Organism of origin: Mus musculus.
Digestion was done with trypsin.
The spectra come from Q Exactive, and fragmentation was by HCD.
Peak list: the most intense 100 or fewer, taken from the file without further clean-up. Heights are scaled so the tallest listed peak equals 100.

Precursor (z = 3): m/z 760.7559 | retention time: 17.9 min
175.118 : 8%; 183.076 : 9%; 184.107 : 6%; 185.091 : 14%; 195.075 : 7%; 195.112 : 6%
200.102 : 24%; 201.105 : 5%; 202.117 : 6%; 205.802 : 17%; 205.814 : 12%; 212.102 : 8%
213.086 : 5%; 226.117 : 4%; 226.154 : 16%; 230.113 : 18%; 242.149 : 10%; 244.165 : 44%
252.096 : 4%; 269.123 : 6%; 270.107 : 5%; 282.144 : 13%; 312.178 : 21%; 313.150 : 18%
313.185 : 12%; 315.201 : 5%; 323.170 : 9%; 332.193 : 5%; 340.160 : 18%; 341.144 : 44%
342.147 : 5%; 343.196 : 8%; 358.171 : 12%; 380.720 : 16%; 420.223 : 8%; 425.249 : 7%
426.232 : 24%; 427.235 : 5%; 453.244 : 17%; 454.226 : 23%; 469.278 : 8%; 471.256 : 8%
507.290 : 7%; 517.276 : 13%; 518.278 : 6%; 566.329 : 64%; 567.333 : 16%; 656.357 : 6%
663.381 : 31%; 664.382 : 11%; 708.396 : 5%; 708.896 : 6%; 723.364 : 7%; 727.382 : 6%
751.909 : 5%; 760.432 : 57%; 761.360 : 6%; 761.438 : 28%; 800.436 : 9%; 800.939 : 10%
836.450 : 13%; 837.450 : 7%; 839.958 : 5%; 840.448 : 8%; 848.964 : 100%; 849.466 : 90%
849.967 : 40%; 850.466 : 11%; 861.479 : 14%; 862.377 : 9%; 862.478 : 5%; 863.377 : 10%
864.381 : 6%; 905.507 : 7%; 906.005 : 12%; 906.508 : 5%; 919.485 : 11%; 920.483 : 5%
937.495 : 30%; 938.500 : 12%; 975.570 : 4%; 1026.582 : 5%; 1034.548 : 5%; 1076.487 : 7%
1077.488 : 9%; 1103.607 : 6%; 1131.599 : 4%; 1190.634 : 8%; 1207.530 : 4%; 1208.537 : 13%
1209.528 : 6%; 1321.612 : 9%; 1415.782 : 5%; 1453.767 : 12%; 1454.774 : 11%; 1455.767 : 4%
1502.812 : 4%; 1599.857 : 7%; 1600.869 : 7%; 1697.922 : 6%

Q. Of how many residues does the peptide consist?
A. 22 amino acid residues.

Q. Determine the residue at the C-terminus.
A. Residue: lysine (K).

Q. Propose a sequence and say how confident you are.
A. QTGAILPPSPKSEITPPPPQPK
How sure: 0.99
Competing matches: none in contention

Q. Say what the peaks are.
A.
ion	m/z
PS internal	185.091
PP internal	195.112
a2	202.117
b2-H2O	212.102
b2-NH3	213.086
PQ internal	226.117
y2-H2O	226.154
b2	230.113
GAI internal	242.149
y2	244.165
b3-H2O	269.123
b3-NH3	270.107
PPS internal	282.144
SPK internal	313.185
PPQ internal	323.170
y6^2	332.193
b4-H2O	340.160
b4-NH3	341.144
b4-NH3 M+1	342.147
TGAI internal	343.196
b4	358.171
y7^2	380.720
PPPQ internal	420.223
b5-H2O	453.244
b5-NH3	454.226
y4	469.278
b5	471.256
PPSPK internal	507.290
PPPPQ internal	517.276
PPPPQ internal M+1	518.278
y5	566.329
y5 M+1	567.333
PKSEIT internal	656.357
y6	663.381
y6 M+1	664.382
y13^2	708.396
y13^2 M+1	708.896
y14^2	751.909
y15^2	800.436
y15^2 M+1	800.939
y16-H2O^2	839.958
y16-NH3^2	840.448
y16^2	848.964
y16^2 M+1	849.466
y16^2 M+2	849.967
y16^2 M+3	850.466
y8	861.479
y8 M+1	862.478
y17^2	905.507
y17^2 M+1	906.005
y17^2 M+2	906.508
y10	1103.607
y11	1190.634
y13	1415.782
y14	1502.812
y15	1599.857
b16-NH3	1600.869
b17-NH3	1697.922

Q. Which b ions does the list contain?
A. b2, b4 and b5.

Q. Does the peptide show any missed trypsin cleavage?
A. No cut occurred after K11, so the count is 1.

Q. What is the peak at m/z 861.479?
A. Ion y8 is the peak at m/z 861.479: the last 8 residues (TPPPPQPK), charge 1+.